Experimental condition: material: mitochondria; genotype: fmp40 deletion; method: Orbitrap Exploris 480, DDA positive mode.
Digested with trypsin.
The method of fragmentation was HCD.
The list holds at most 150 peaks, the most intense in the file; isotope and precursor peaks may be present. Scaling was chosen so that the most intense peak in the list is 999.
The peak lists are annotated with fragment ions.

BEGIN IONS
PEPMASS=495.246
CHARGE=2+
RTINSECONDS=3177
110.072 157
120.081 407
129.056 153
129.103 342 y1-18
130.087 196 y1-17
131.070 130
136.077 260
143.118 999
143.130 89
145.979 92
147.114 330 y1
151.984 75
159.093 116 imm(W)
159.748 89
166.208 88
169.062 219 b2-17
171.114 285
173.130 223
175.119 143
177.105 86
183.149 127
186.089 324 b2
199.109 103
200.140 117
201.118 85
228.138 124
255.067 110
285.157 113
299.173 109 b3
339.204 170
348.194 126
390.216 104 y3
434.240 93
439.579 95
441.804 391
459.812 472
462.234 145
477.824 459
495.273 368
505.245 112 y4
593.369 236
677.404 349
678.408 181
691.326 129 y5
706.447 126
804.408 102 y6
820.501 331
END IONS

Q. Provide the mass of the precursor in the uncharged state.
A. (m/z − 1.00728) × 2 = 988.477 Da.

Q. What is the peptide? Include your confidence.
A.
1. GQLWN(+0.98)GWK [very strong, 99%]

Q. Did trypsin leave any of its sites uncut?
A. No.